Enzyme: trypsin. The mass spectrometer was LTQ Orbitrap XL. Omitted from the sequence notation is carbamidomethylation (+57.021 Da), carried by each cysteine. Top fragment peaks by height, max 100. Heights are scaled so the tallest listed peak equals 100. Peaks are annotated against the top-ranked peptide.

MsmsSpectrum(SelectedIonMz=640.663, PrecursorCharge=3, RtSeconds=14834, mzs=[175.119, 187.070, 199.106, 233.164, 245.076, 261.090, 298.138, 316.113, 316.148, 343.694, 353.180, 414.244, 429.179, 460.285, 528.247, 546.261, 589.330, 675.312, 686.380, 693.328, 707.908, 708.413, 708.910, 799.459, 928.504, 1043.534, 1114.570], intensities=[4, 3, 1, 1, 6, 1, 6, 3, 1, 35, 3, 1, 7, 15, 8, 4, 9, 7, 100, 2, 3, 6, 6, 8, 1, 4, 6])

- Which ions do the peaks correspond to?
  686.380 is y6 | 343.694 is y6^2 | 460.285 is y4 | 589.330 is y5 | 528.247 is b5-H2O | 799.459 is y7 | 429.179 is b4-H2O | 675.312 is b6-H2O | 245.076 is int. DE | 298.138 is b3-H2O | 1114.570 is y10 | 175.119 is y1 | 1043.534 is y9 | 546.261 is b5 | 316.113 is int. ADE | 187.070 is int. AD | 693.328 is b6 | 928.504 is y8 | 316.148 is b3

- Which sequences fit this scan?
  ESVMVFIADELPEATIR (confidence 99%)

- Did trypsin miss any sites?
  Missed sites: 0.

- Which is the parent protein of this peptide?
  P-loop guanosine triphosphatase-dependent zinc chaperone (zinU, Q88E29), residues 298 to 314.

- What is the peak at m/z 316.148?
  The ion b3 accounts for m/z 316.148: the first 3 residues (ESV), charge 1+.